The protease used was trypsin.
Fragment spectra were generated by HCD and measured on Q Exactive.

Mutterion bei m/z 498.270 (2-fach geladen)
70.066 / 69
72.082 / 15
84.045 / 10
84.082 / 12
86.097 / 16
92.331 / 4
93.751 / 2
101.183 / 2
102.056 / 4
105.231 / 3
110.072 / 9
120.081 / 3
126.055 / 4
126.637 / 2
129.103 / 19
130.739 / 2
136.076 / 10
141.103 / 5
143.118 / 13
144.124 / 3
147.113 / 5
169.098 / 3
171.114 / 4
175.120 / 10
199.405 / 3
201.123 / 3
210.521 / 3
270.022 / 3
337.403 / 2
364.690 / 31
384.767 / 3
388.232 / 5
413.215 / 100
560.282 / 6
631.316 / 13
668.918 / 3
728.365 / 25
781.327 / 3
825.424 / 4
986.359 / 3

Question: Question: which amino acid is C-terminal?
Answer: That is arginine (R).

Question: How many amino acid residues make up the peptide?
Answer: The peptide has 11 residues.

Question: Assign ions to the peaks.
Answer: y9^2 413.22 | imm P 70.07 | y8^2 364.69 | y8 728.37 | imm V 72.08 | y7 631.32 | a2 143.12 | y1 175.12 | y6 560.28 | int AP-28 141.10 | y4 388.23 | y9 825.42 | b2 171.11 | int AP 169.10

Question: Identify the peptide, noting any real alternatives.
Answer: VAPPAGDAAAR - confident, 99%

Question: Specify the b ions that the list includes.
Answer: b2.